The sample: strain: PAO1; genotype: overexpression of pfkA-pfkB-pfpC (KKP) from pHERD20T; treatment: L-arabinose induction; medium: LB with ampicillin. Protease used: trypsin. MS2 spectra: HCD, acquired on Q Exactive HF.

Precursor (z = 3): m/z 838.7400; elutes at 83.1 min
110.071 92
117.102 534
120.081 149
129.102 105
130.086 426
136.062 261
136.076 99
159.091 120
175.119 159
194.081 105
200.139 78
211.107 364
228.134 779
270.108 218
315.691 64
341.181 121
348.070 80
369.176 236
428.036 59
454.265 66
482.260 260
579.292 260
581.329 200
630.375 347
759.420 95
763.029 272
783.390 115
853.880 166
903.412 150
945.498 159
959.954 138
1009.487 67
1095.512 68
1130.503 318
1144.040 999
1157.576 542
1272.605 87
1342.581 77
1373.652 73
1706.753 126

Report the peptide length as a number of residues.
22 amino acid residues.

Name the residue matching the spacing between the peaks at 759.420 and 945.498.
The gap is 186.078, which matches tryptophan (W), residue mass 186.079.

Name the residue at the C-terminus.
R, that is, arginine.

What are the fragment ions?
- 175.119: y1
- 630.375: y5
- 315.691: y5²⁺
- 759.420: y6
- 945.498: y7
- 1157.576: y9
- 579.292: y9²⁺
- 1272.605: y10
- 1373.652: y11
- 1706.753: y14
- 853.880: y14²⁺
- 903.412: y15²⁺
- 959.954: y16²⁺
- 1009.487: y17²⁺
- 1095.512: y19²⁺
- 1144.040: y20²⁺
- 763.029: y20³⁺
- 228.134: b2
- 211.107: b2-NH3
- 200.139: a2
- 270.108: int(PGD)
- 369.176: int(PGDV)
- 482.260: int(PGDVL)
- 581.329: int(PGDVLV)
- 159.091: imm(W)

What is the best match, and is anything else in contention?
  VQPGDVLVSDMTDPDWEPVMKR (confidence 0.99)